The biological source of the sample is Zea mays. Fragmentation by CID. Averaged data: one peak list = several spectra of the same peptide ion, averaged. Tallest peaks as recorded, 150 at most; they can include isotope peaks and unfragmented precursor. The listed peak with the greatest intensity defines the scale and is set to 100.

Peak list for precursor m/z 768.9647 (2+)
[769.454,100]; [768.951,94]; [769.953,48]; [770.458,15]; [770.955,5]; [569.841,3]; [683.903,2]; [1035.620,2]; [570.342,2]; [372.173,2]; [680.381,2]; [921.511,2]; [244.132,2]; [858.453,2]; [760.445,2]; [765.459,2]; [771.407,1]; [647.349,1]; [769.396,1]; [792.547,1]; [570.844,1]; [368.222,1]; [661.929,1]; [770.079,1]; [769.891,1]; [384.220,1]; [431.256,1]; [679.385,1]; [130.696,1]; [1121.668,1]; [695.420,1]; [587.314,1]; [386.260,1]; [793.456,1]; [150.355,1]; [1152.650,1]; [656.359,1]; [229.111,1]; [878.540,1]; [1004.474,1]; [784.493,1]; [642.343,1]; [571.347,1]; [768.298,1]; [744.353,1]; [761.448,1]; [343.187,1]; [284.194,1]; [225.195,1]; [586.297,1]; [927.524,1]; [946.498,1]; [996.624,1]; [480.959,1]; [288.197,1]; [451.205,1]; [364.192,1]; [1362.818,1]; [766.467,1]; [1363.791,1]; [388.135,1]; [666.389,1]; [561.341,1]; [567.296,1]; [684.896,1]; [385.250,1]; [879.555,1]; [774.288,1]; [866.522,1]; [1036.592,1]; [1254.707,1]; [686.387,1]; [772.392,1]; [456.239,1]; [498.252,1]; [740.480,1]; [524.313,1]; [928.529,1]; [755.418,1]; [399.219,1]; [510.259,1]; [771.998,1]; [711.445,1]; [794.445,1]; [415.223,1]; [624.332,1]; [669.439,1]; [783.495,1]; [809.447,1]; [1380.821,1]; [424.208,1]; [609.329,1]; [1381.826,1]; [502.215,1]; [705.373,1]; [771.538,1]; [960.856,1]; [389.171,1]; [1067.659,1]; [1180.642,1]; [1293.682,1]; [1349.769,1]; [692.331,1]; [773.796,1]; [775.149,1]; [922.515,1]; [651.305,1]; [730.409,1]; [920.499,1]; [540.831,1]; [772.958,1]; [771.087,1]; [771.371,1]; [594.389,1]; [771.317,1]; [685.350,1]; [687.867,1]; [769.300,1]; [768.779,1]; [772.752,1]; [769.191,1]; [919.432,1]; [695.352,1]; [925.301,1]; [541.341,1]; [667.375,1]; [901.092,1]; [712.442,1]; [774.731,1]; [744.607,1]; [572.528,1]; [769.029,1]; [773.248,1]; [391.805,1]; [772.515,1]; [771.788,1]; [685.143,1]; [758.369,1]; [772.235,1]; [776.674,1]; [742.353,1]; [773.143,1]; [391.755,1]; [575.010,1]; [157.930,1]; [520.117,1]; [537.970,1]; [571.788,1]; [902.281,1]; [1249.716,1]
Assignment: AVLDAATIAGLRPLR (prob. 0.99)
Modifications: none
Chemical formula: C68H121N21O19
Monoisotopic mass: 1535.9148 Da
Matched intensity: 34%
Bond coverage: 12 of 14
Fragment ions: y2 at 288.197 | y3 at 385.250 | y4 at 541.341 | y6 at 711.445 | y7++ at 391.755 | y9 at 996.624 | y10 at 1067.659 | y11++ at 569.841 | y13++ at 683.903 | b3 at 284.194 | b4 at 399.219 | b7 at 642.343 | b8 at 755.418 | b12 at 1152.650 | b13 at 1249.716 | b14 at 1362.818 | y3-NH3 at 368.222 | y4-NH3 at 524.313 | y7-NH3 at 765.459 | y8-NH3 at 878.540 | y11-NH3 at 1121.668 | y11-NH3++ at 561.341 | y13-NH3 at 1349.769 | b7-H2O at 624.332 | p-NH3++ at 760.445 | p++ at 768.951 | int(TIAG) at 343.187 | y11++ iso1 at 570.342 | y11++ iso2 at 570.844 | y11++ iso3 at 571.347 | y6 iso1 at 712.442 | y7-NH3 iso1 at 766.467 | y8-NH3 iso1 at 879.555